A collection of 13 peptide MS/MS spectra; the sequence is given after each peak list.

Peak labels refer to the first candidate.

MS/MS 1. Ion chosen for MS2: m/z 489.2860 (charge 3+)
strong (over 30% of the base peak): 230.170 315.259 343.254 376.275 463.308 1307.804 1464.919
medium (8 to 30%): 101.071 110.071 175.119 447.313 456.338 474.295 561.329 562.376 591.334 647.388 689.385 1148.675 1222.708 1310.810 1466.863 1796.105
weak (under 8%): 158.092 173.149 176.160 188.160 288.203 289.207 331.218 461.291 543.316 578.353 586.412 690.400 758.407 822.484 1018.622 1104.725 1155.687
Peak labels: 230.170 is intact tag | 343.254 is b1 | 463.308 is y2 | 315.259 is a1 | 376.275 is y1 | 562.376 is y3 | 474.295 is b2 | 561.329 is b3 | 101.071 is imm. Q | 689.385 is b4 | 758.407 is b5-18 | 543.316 is b3-18
Best hit: [+229.1629]-IMSQSQVSK[+229.1629] - high, 99%
Modifications: a TMT 6/10/11-plex tag on the N-terminus and a TMT 6/10/11-plex tag on K9 | Cleavages seen: 7 of 8 | Source protein: Double-strand break repair protein MRE11 (MRE11, P49959) | Residues: 674-682 | Precursor neutral mass: 1464.836 Da

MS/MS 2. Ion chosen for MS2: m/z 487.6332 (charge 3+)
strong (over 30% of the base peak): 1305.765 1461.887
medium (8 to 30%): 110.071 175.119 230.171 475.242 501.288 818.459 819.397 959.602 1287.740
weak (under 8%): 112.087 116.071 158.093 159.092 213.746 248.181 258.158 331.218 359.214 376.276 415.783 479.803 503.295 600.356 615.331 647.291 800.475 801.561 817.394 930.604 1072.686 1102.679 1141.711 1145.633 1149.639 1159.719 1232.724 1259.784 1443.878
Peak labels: 175.119 is y1 | 230.171 is intact tag | 479.803 is b4^2 | 158.093 is y1-17 | 503.295 is y4 | 359.214 is b1 | 112.087 is imm. R-17 | 801.561 is a3 | 1102.679 is y7 | 331.218 is a1
Best hit: [+229.1629]-EK[+229.1629]LELSQR - fairly high, 90%
Modifications: a TMT 6/10/11-plex tag on the N-terminus and a TMT 6/10/11-plex tag on K2 | Cleavages seen: 3 of 7 | Source protein: A-kinase anchor protein 9 (AKAP9, Q99996) | Residues: 951-958 | Precursor neutral mass: 1459.878 Da

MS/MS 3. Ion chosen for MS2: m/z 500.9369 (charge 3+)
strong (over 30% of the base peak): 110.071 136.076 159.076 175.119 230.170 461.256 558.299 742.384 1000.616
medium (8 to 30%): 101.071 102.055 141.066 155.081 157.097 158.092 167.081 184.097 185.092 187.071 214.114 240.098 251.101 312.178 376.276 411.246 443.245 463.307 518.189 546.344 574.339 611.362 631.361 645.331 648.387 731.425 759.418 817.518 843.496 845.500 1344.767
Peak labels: 175.119 is y1 | 461.256 is b3 | 558.299 is y5 | 742.384 is y7 | 230.170 is intact tag | 631.361 is b5 | 574.339 is b4 | 759.418 is b6 | 645.331 is y6 | 546.344 is a4 | 101.071 is imm. Q | 158.092 is y1-17 | 731.425 is a6 | 443.245 is b3-18
Best hit: [+229.1629]-SGSLGQPSPSAQR - fairly high, 95%
Modifications: a TMT 6/10/11-plex tag on the N-terminus | Cleavages seen: 7 of 12 | Source protein: Tensin-1 (TNS1, Q9HBL0) | Residues: 1221-1233 | Precursor neutral mass: 1499.789 Da

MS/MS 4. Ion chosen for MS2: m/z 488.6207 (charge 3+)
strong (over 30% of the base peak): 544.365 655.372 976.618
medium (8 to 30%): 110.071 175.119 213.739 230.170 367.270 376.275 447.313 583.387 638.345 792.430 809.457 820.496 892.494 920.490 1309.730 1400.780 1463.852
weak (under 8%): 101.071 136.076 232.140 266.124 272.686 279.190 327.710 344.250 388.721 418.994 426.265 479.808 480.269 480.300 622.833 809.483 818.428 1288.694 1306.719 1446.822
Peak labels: 655.372 is b4 | 544.365 is y3 | 110.071 is imm. H | 1463.852 is precursor | 376.275 is y1 | 230.170 is intact tag | 792.430 is b5 | 920.490 is b6 | 447.313 is y2 | 892.494 is a6 | 638.345 is b4-17 | 272.686 is y3^2 | 101.071 is imm. Q | 266.124 is int HQ | 809.483 is y5 | 426.265 is b2-17
Best hit: [+229.1629]-RGPDHQPAK[+229.1629] - high, 99%
Modifications: a TMT 6/10/11-plex tag on the N-terminus and a TMT 6/10/11-plex tag on K9 | Cleavages seen: 5 of 8 | Source protein: Zinc finger CCCH-type antiviral protein 1 (ZC3HAV1, Q7Z2W4) | Residues: 696-704 | Precursor neutral mass: 1462.840 Da

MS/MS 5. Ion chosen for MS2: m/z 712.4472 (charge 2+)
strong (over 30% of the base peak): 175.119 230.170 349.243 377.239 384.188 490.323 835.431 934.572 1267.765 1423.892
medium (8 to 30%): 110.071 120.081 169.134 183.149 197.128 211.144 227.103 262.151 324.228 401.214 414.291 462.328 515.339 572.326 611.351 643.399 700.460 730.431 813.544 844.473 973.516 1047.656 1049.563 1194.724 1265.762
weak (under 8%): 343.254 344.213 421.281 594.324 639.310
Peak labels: 377.239 is b1 | 934.572 is y8 | 230.170 is intact tag | 1423.892 is precursor | 490.323 is b2 | 384.188 is y3-17 | 175.119 is y1 | 349.243 is a1 | 700.460 is b4 | 813.544 is b5 | 611.351 is y5 | 211.144 is int IP | 462.328 is a2 | 401.214 is y3 | 1047.656 is y9 | 324.228 is int IPL | 183.149 is int IP-28 | 227.103 is int PE | 120.081 is imm. F | 594.324 is y5-17 | 421.281 is int PLIP
Best hit: [+229.1629]-FIPLIPIPER - high, 99%
Modifications: a TMT 6/10/11-plex tag on the N-terminus | Cleavages seen: 6 of 9 | Source protein: Contactin-1 (CNTN1, Q12860) | Residues: 226-235 | Precursor neutral mass: 1422.880 Da

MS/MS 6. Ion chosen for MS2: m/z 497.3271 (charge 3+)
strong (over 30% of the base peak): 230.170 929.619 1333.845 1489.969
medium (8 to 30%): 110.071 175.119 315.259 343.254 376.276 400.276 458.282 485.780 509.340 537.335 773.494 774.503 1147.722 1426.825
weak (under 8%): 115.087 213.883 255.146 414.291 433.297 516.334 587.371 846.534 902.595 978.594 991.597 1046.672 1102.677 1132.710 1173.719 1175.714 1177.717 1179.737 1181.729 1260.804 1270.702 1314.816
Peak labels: 1489.969 is precursor | 230.170 is intact tag | 1147.722 is y7 | 343.254 is b1 | 315.259 is a1 | 376.276 is y1 | 1046.672 is y6
Best hit: [+229.1629]-ITGANAK[+229.1629]K[+229.1629] - fairly high, 90%
Modifications: a TMT 6/10/11-plex tag on the N-terminus, a TMT 6/10/11-plex tag on K7 and a TMT 6/10/11-plex tag on K8 | Cleavages seen: 3 of 7 | Precursor neutral mass: 1488.959 Da

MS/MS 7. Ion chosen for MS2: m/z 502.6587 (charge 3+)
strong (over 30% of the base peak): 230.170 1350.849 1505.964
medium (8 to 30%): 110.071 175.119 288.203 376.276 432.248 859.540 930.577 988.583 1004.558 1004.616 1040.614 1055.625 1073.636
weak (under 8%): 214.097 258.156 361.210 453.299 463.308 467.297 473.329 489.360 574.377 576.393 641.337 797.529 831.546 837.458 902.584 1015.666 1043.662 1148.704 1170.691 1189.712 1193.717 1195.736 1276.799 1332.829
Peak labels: 1505.964 is precursor | 230.170 is intact tag | 930.577 is b6 | 376.276 is y1 | 859.540 is b5 | 831.546 is a5 | 463.308 is y2 | 902.584 is a6 | 1043.662 is b7 | 576.393 is y3 | 1015.666 is a7
Best hit: [+229.1629]-GK[+229.1629]SGAALSK[+229.1629] - fairly high, 90%
Modifications: a TMT 6/10/11-plex tag on the N-terminus, a TMT 6/10/11-plex tag on K2 and a TMT 6/10/11-plex tag on K9 | Cleavages seen: 4 of 8 | Source protein: Poly [ADP-ribose] polymerase 1 (PARP1, P09874) | Residues: 497-505 | Precursor neutral mass: 1504.954 Da

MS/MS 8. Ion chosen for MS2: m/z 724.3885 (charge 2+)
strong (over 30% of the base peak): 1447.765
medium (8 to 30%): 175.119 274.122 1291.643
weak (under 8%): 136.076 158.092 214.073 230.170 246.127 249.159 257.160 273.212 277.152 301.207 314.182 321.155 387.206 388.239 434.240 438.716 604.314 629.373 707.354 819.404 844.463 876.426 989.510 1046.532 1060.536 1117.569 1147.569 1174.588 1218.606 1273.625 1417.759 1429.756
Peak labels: 1447.765 is precursor | 175.119 is y1 | 230.170 is intact tag | 1147.569 is y12 | 876.426 is b7 | 301.207 is b1 | 158.092 is y1-17 | 273.212 is a1 | 604.314 is b4 | 844.463 is y9 | 314.182 is y3-17 | 1046.532 is b9 | 1174.588 is b11 | 388.239 is b2 | 989.510 is b8 | 819.404 is b6 | 1060.536 is y11 | 257.160 is y2-17 | 629.373 is y7 | 1117.569 is b10
Best hit: [+229.1629]-ASSESQGLGAGVR - high, 99%
Modifications: a TMT 6/10/11-plex tag on the N-terminus | Cleavages seen: 10 of 12 | Precursor neutral mass: 1446.762 Da

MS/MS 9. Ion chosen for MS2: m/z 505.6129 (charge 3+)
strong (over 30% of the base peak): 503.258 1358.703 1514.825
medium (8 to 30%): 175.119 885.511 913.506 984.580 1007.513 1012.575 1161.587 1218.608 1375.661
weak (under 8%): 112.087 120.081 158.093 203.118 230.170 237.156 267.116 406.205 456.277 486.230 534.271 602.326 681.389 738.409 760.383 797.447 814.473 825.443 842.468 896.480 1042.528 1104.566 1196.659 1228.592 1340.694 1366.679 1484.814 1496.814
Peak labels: 1514.825 is precursor | 503.258 is y5 | 913.506 is b8 | 1012.575 is b9 | 984.580 is a9 | 885.511 is a8 | 175.119 is y1 | 1042.528 is y12 | 842.468 is b7 | 158.093 is y1-17 | 896.480 is b8-17 | 406.205 is y4 | 456.277 is b2-17 | 112.087 is imm. R-17 | 486.230 is y5-17 | 738.409 is b6-17 | 825.443 is b7-17 | 814.473 is a7 | 602.326 is y6 | 1196.659 is b11 | 237.156 is b2^2 | 681.389 is b5-17 | 230.170 is intact tag
Best hit: [+229.1629]-SRPAGGSAVPSSGR - high, 99%
Modifications: a TMT 6/10/11-plex tag on the N-terminus | Cleavages seen: 7 of 13 | Source protein: Tensin-1 (TNS1, Q9HBL0) | Residues: 590-603 | Precursor neutral mass: 1513.817 Da

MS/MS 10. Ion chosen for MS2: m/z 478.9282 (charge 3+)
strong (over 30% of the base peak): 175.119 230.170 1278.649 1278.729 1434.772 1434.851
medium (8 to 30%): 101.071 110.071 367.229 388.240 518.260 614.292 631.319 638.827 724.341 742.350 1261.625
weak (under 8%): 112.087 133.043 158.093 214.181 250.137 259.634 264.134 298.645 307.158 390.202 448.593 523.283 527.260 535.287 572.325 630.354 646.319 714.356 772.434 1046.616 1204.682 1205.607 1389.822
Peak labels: 1434.772 is precursor | 230.170 is intact tag | 175.119 is y1 | 101.071 is imm. Q | 518.260 is b2 | 390.202 is b1 | 772.434 is y4-17 | 646.319 is b3 | 133.043 is imm. C(cam) | 112.087 is imm. R-17 | 158.093 is y1-17
Best hit: [+229.1629]-C[+57.0215]QQPC[+57.0215]K[+229.1629]R - fairly high, 90%
Modifications: a TMT 6/10/11-plex tag on the N-terminus, carbamidomethylation on C1, carbamidomethylation on C5 and a TMT 6/10/11-plex tag on K6 | Cleavages seen: 4 of 6 | Source protein: NFX1-type zinc finger-containing protein 1 (ZNFX1, Q9P2E3) | Residues: 1461-1467 | Precursor neutral mass: 1433.763 Da

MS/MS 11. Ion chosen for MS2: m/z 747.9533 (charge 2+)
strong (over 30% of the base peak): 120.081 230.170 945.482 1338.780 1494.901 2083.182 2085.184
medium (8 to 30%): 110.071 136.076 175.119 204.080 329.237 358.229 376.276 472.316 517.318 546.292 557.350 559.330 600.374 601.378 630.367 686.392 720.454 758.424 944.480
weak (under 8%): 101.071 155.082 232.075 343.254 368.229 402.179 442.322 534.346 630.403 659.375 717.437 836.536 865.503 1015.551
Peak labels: 1494.901 is precursor | 230.170 is intact tag | 376.276 is y1 | 517.318 is b3 | 630.403 is b4 | 717.437 is b5 | 534.346 is y3 | 865.503 is y6
Best hit: [+229.1629]-SSLLSLMTGK[+229.1629] - fairly high, 90%
Modifications: a TMT 6/10/11-plex tag on the N-terminus and a TMT 6/10/11-plex tag on K10 | Cleavages seen: 5 of 9 | Source protein: Rab11 family-interacting protein 1 (RAB11FIP1, Q6WKZ4) | Residues: 434-443 | Precursor neutral mass: 1493.892 Da

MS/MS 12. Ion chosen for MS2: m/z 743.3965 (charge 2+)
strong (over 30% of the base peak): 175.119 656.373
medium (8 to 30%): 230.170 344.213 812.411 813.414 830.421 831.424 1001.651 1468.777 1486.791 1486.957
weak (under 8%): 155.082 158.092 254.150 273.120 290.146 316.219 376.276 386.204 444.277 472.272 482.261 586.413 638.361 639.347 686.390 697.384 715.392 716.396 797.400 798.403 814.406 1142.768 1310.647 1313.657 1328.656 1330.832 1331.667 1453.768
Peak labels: 175.119 is y1 | 230.170 is intact tag | 344.213 is b1 | 386.204 is y3-17 | 273.120 is y2-17 | 158.092 is y1-17 | 316.219 is a1 | 814.406 is y7 | 290.146 is y2
Best hit: [+229.1629]-NSLQQPEGIDR - fairly high, 90%
Modifications: a TMT 6/10/11-plex tag on the N-terminus | Cleavages seen: 4 of 10 | Source protein: Dual specificity calcium/calmodulin-dependent 3',5'-cyclic nucleotide phosphodiesterase 1A (PDE1A, P54750) | Residues: 344-354 | Precursor neutral mass: 1484.778 Da

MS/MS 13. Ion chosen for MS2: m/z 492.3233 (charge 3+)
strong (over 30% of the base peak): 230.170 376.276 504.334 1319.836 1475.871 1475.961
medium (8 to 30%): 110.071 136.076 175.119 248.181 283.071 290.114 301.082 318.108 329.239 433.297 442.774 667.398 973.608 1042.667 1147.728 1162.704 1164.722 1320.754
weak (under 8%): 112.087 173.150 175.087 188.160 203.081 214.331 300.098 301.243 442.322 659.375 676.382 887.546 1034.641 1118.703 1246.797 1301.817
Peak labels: 230.170 is intact tag | 376.276 is y1 | 433.297 is y2 | 1042.667 is b5 | 329.239 is b1 | 301.243 is a1 | 676.382 is y4 | 442.322 is b2
Best hit: [+229.1629]-VLK[+229.1629]QDGK[+229.1629] - high, 98%
Modifications: a TMT 6/10/11-plex tag on the N-terminus, a TMT 6/10/11-plex tag on K3 and a TMT 6/10/11-plex tag on K7 | Cleavages seen: 5 of 6 | Source protein: Spermine synthase (SMS, P52788) | Residues: 305-311 | Precursor neutral mass: 1473.948 Da

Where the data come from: The sample under study is from Homo sapiens. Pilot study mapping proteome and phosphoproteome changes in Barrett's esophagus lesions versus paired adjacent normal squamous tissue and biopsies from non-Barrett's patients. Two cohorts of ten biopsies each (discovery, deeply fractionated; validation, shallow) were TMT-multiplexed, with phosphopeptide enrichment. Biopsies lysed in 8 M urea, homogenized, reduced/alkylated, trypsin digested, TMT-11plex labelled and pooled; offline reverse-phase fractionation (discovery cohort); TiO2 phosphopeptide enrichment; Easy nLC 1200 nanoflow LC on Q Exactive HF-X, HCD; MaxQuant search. Protease for the digest: trypsin. Spectra were acquired on Q Exactive HF-X. Processing: isotope clusters collapsed and converted to charge 1; other peaks left as measured.